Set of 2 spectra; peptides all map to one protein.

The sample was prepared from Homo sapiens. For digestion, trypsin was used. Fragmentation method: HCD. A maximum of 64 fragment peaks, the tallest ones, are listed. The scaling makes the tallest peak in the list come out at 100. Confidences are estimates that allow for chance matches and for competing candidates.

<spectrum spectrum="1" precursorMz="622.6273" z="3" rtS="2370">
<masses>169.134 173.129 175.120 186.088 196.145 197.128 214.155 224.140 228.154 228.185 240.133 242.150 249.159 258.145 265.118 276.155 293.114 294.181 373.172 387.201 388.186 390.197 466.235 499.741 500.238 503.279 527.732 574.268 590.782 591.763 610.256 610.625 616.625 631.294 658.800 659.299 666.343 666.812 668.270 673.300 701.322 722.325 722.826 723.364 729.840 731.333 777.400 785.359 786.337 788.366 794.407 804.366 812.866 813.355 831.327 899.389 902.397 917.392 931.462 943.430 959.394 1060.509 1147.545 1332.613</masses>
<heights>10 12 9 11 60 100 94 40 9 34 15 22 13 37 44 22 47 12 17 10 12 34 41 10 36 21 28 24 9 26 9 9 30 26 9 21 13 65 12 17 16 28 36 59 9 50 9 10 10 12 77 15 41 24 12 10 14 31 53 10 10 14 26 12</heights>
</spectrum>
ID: QLYEANSEHAGYLNEK, secure
Marked peaks:
276.155	y2
390.197	y3
503.279	y4
666.343	y5
723.364	y6
794.407	y7
931.462	y8
466.235	y8^2
1060.509	y9
1147.545	y10
574.268	y10^2
631.294	y11^2
1332.613	y12
666.812	y12^2
731.333	y13^2
812.866	y14^2
242.150	b2
258.145	y2-H2O
373.172	y3-NH3
722.325	y13-H2O^2
722.826	y13-NH3^2
224.140	b2-H2O
387.201	b3-H2O
388.186	b3-NH3
701.322	b6-H2O
788.366	b7-H2O
917.392	b8-H2O
527.732	b9-H2O^2
591.763	b11-H2O^2
673.300	b12-H2O^2
729.840	b13-H2O^2
214.155	a2
616.625	precursor-H2O^3
186.088	internal-AN
265.118	internal-YE-CO
293.114	internal-YE

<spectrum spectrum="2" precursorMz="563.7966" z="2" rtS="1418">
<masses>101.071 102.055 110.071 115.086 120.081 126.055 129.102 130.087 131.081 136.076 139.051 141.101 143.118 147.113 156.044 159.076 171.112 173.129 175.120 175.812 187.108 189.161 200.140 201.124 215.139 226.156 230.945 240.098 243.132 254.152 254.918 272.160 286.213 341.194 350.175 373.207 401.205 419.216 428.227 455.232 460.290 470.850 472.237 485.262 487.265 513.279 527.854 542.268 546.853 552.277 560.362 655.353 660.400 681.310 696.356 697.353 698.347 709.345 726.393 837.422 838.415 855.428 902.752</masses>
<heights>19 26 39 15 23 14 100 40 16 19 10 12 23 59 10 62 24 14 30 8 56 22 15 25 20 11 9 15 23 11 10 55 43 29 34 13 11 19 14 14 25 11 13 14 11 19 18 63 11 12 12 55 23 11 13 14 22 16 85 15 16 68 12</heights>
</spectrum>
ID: TGLEAISNH[+57.0215]K, probable
Marked peaks:
147.113	y1
341.194	y2
455.232	y3
542.268	y4
655.353	y5
726.393	y6
855.428	y7
428.227	y7^2
513.279	y9^2
159.076	b2
272.160	b3
401.205	b4
472.237	b5
129.102	y1-H2O
130.087	y1-NH3
837.422	y7-H2O
838.415	y7-NH3
419.216	y7-H2O^2
254.152	b3-H2O
131.081	a2
373.207	a4
143.118	internal-GL-CO
171.112	internal-GL
173.129	internal-IS-CO
201.124	internal-IS
215.139	internal-LE-CO
243.132	internal-LE
102.055	E immonium
110.071	H immonium

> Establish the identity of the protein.
SPARC-like protein 1 (SPARCL1, Q14515).

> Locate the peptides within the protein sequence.
TGLEAISNHK (300-309), QLYEANSEHAGYLNEK (537-552).

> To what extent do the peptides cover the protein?
4% of the protein: 26 of 664 residues.